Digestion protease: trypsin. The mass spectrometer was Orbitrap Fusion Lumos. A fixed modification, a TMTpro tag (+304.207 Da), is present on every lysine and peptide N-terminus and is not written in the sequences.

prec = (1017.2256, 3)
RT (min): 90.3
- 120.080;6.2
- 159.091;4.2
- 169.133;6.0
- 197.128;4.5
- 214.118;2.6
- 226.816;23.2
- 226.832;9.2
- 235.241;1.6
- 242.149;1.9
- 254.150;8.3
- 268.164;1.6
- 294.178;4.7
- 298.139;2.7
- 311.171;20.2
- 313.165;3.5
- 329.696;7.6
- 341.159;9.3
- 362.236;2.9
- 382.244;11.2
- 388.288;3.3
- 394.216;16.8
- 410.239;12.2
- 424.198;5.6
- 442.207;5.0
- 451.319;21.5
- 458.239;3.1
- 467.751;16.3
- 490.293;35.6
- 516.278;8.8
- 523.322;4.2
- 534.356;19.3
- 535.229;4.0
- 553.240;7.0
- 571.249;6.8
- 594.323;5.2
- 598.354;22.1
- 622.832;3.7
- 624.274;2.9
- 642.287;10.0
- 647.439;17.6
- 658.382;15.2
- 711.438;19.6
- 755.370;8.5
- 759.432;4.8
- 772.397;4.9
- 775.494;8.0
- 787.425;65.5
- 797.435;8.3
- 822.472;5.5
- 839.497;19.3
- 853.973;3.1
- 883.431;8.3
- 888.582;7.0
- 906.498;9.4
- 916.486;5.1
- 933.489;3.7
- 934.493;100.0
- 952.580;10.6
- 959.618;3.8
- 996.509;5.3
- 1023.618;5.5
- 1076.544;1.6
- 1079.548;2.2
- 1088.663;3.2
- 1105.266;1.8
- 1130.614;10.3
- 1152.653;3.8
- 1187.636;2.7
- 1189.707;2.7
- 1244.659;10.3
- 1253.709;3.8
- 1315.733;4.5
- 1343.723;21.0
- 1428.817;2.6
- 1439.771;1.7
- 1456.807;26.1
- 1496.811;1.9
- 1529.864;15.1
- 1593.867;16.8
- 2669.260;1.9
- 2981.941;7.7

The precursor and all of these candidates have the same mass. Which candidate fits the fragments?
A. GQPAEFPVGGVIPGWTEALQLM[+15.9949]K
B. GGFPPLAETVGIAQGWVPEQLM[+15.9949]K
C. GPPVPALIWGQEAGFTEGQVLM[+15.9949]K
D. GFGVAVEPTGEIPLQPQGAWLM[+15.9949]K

Answer: A
The counts of b and y ions that match are 22 for A, 5 for B, 4 for C and 4 for D.

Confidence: confident, 99%
Fragment annotation:
934.493 → b6
787.425 → b5
490.293 → b2
1456.807 → b12
598.354 → y2
451.319 → y1
1343.723 → b11
311.171 → internal PVGG
711.438 → y3
839.497 → y4
534.356 → y2-CH4SO
647.439 → y3-CH4SO
1593.867 → y11
658.382 → b4
1529.864 → y11-CH4SO
410.239 → internal PVGGV
952.580 → y5
1130.614 → b8
1244.659 → b10
642.287 → internal PGWTEA
906.498 → a6
341.159 → internal PGW
254.150 → internal PVG
797.435 → y11++
775.494 → y4-CH4SO
888.582 → y5-CH4SO
571.249 → internal PGWTE
120.080 → immonium F
169.133 → internal PV-CO
822.472 → y4-NH3
1023.618 → y6
916.486 → b6-H2O
442.207 → internal PGWT
759.432 → a5
1315.733 → a11
197.128 → internal PV
523.322 → internal PVGGVI
159.091 → immonium W
1253.709 → y8
959.618 → y6-CH4SO
1152.653 → y7
1088.663 → y7-CH4SO
853.973 → y12++
362.236 → b1
1187.636 → b9
1189.707 → y8-CH4SO
298.139 → internal PAE
214.118 → internal VGG
1428.817 → a12
242.149 → internal LQ
1496.811 → y10
268.164 → internal IPG